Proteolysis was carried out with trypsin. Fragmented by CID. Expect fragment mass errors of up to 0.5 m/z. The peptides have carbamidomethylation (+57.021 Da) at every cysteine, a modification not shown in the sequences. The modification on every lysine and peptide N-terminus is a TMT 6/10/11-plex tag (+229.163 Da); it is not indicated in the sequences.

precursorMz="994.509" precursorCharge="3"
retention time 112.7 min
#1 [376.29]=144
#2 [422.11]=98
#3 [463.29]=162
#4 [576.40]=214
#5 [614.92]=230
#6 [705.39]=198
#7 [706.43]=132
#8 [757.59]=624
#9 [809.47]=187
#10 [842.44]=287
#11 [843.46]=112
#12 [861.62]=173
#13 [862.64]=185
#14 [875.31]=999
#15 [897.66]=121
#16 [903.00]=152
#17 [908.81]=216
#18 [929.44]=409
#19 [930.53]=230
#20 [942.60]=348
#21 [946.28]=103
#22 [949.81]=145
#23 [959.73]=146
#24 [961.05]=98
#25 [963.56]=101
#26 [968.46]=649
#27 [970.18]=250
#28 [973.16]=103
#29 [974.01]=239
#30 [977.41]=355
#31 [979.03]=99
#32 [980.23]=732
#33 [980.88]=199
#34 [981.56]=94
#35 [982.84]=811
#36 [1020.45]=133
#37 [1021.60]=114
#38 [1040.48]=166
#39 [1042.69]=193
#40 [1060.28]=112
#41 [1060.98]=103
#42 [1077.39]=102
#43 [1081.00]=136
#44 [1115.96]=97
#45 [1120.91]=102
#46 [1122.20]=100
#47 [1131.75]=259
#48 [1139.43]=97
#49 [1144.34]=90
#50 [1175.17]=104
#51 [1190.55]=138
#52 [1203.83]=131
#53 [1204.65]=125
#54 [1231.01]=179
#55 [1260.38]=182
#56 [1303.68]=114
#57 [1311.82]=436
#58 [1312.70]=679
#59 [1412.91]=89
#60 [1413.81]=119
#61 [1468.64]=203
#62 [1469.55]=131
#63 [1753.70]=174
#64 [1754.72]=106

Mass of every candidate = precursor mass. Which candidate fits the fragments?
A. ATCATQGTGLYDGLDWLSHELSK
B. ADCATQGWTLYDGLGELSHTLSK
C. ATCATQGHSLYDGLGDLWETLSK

ATCATQGTGLYDGLDWLSHELSK, choice A. Tally of matched b and y ions: 23 for A, 6 for B and 10 for C.

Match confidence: almost certain
Identified fragments:
| m/z | ion |
|---|---|
| 757.59 | y11++ |
| 929.44 | y6 |
| 842.44 | y5 |
| 614.92 | y8++ |
| 930.53 | y6 M+1 |
| 576.40 | y3 |
| 1468.64 | b12 |
| 705.39 | y4 |
| 1042.69 | y7 |
| 1260.38 | b21++ |
| 1753.70 | b15 |
| 463.29 | y2 |
| 376.29 | y1 |
| 1190.55 | b10 |
| 1020.45 | b8 |
| 1469.55 | b12 M+1 |
| 1203.83 | b20++ |
| 1303.68 | b22++ |
| 843.46 | y5 M+1 |
| 1754.72 | b15 M+1 |
| 1175.17 | y19++ |
| 1060.98 | y17++ |
| 1077.39 | b9 |
| 1139.43 | b19++ |
| 981.56 | y15++ |